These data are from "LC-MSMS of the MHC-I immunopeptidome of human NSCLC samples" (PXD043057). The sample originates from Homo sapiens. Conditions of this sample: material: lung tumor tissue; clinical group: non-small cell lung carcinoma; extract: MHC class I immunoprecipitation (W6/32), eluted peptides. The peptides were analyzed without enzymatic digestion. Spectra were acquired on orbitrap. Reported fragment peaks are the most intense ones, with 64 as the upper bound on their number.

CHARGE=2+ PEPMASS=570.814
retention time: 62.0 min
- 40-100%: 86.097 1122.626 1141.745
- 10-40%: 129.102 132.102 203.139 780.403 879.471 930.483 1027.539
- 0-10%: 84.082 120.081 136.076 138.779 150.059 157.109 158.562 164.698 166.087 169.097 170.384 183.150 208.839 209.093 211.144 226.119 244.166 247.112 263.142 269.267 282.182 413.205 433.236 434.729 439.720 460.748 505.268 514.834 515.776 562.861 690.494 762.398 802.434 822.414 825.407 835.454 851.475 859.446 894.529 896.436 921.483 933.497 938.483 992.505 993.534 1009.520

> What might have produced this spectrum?
LPAGPRGMGTAL
Assignment confidence: secure

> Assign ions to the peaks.
86.097: L/I immonium
1027.539: y11
930.483: y10
132.102: y1
203.139: y2
859.446: y9
183.150: a2
211.144: b2
1009.520: b11
505.268: b11(2+)
762.398: b8-H2O
802.434: y8
938.483: b10
992.505: b11-NH3
226.119: internal PAG
460.748: b10-H2O(2+)
282.182: b3